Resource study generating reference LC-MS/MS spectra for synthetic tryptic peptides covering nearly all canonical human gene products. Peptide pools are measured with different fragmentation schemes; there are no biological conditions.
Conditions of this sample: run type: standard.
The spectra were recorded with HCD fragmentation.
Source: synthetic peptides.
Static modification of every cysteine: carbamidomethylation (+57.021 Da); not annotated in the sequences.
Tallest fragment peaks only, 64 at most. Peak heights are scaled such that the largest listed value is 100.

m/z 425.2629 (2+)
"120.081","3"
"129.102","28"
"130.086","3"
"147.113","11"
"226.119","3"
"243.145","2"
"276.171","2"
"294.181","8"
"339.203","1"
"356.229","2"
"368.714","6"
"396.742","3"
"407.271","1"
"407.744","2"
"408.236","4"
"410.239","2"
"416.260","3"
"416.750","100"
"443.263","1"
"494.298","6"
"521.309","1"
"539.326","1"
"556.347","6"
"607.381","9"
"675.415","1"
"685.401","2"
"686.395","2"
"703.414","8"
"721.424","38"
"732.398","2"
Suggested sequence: KNISIFK
Confidence: firm
Other candidates: none in contention
Modifications: none
Calculated monoisotopic mass: 848.5120 Da
Neutral mass: 848.511 Da
Residues whose order the peaks leave open: none
Explained peaks: imm. F 120.081; y1-H2O 129.102; y1-NH3 130.086; y1 147.113; b2-NH3 226.119; b2 243.145; y2-H2O 276.171; y2 294.181; b3-NH3 339.203; b3 356.229; precursor-H2O 2+ 416.260; precursor-NH3 2+ 416.750; b4 443.263; y4 494.298; b5 556.347; y5 607.381; a6 675.415; b6-H2O 685.401; b6 703.414; y6 721.424